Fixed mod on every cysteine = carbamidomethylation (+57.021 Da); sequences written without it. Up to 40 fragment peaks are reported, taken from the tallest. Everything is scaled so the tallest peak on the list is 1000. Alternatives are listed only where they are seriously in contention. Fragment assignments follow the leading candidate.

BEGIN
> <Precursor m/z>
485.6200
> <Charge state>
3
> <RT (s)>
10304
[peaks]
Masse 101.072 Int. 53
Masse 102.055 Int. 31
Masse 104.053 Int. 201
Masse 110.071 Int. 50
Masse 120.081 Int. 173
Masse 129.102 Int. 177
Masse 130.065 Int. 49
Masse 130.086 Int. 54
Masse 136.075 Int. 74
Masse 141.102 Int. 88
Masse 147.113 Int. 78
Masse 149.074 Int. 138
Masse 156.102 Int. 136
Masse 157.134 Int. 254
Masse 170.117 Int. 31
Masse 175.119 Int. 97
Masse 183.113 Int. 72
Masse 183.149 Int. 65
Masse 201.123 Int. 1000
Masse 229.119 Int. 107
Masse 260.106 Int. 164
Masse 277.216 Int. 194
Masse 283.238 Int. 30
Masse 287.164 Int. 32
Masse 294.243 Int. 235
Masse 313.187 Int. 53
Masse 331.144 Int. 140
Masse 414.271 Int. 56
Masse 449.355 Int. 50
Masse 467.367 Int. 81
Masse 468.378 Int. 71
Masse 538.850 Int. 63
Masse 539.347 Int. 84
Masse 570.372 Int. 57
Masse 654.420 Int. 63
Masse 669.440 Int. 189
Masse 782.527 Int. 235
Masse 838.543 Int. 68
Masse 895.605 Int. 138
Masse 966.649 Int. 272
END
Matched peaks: y1 +K 147.113, y4 +PLG 414.271, y5 +R 570.372, y6 +V 669.440, y7 +L 782.527, y8 +L 895.605, y9 +A 966.649, b2 +DI 229.119, y1-H2O 129.102, y1-NH3 130.086, a2 201.123, immonium M 104.053
Proposed peptides: {"DIMQ[Deamidated]ALLVRPLGK": "70%", "DIMQALLVRPLGK as its M+1 isotope": "25%"}
The 1 Da shift has two readings: isotope or deamidation.
Organism: Homo sapiens | Measured neutral mass: 1453.838 Da

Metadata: Sample from Homo sapiens. Sample details: strain: HUVEC (primary human umbilical vein endothelial cells); material: endothelial cells; treatment: interleukin 1-beta; extract: nuclear protein fraction; method: label-free DDA, Q Exactive. The digesting enzyme was trypsin. Fragmentation was carried out by HCD.